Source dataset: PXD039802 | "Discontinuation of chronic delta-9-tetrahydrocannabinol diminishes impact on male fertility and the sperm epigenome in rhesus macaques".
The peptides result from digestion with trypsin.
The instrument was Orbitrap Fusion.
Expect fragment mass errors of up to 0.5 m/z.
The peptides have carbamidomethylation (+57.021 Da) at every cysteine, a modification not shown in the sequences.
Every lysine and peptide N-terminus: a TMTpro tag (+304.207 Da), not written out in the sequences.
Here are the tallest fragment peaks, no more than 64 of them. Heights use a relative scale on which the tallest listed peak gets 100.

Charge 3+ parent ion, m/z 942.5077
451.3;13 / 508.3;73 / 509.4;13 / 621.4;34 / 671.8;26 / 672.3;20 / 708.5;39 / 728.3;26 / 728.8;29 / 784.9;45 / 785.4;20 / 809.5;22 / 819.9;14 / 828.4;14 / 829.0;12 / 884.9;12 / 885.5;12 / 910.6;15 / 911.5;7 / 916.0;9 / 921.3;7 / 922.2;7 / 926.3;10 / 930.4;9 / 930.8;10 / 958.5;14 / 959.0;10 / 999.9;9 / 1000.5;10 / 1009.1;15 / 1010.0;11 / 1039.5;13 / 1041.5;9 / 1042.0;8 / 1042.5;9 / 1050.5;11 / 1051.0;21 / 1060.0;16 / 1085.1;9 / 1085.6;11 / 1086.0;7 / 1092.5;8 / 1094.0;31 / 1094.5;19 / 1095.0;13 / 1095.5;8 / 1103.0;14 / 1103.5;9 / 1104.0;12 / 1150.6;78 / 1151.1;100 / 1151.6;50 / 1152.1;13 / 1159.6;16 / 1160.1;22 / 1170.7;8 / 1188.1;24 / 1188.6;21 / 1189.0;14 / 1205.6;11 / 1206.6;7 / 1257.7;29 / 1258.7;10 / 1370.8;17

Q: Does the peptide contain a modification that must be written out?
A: No modifications to list.

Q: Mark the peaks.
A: y1 451.3, y2 508.3, y3 621.4, y4 708.5, y5 809.5, y6 910.6, y7 1039.5, y8 1170.7, y9 1257.7, y10 1370.8, b7 1092.5, b8 1205.6, b10++ 728.8, b11++ 784.9, b12++ 828.4, b14++ 958.5, b15++ 1009.1, b16++ 1060.0, b17++ 1103.0, b18++ 1159.6, b19++ 1188.1, b13-H2O++ 884.9, b16-H2O++ 1050.5, b17-H2O++ 1094.0, b18-H2O++ 1150.6, y2 isotope 509.4, y6 isotope 911.5, b8 isotope 1206.6, y9 isotope 1258.7

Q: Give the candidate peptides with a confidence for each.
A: MVNGQEELHIISMETTSIGK, probability 99%

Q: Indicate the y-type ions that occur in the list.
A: y1, y2, y3, y4, y5, y6, y7, y8, y9 and y10.

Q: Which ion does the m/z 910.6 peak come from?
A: m/z 910.6 is identified as y6, representing the last 6 residues (TTSIGK), charge 1+.

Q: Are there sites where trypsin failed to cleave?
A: It has none.